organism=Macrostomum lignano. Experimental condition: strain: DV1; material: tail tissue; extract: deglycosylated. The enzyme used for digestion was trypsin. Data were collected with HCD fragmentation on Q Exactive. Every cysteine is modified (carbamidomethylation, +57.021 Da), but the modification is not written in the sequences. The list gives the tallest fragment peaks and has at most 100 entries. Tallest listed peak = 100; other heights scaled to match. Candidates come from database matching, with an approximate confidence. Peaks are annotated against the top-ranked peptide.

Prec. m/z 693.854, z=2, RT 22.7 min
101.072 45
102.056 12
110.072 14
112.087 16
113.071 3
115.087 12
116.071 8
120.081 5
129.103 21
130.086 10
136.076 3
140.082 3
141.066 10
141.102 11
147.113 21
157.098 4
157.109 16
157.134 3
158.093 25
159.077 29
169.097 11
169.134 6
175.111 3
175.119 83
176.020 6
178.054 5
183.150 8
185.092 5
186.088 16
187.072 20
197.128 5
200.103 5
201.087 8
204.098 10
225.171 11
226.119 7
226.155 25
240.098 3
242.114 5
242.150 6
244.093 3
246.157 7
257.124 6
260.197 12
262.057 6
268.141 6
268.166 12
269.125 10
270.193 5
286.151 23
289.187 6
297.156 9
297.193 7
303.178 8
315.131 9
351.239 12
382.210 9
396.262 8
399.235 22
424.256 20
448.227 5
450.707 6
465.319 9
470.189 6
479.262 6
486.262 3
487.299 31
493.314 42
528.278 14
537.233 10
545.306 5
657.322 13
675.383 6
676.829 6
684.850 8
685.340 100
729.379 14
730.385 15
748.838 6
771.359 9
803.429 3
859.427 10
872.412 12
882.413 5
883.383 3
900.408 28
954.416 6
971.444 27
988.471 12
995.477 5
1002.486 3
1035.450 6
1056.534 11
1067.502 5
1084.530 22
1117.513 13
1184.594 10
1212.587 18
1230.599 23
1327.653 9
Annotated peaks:
ion	m/z
y1 +R	175.119
y2 +Q	303.178
y4 +AL	487.299
y6 +NE	730.385
y7 +E	859.427
y8 +E	988.471
y9 +E	1117.513
y10 +L	1230.599
b2 +RL	270.193
b3 +E	399.235
b4 +E	528.278
b5 +E	657.322
b6 +N	771.359
b7 +E	900.408
b7++	450.707
b8 +A	971.444
b9 +L	1084.530
b10 +Q	1212.587
y1-H2O	157.109
y1-NH3	158.093
y2-NH3	286.151
b3-NH3	382.210
b7-NH3	883.383
b8-NH3	954.416
b9-NH3	1067.502
a7	872.412
a9	1056.534
a10	1184.594
precursor-H2O++	684.850
precursor-NH3++	685.340
int. EA	201.087
int. LQ	242.150
int. EN	244.093
int. NEA	315.131
imm(Q)	101.072
imm(E)	102.056
imm(R-NH3)	112.087
Candidate sequences: {"RLEEENEALQR": "almost certain"}
Modified residues: none | Elemental formula: C56H95N19O22 | Calculated monoisotopic mass: 1385.6899 Da | Explained intensity: 54% | Backbone bonds with an ion: 10 of 10 | Measured neutral mass: 1385.693 Da | Order not shown by the fragments: none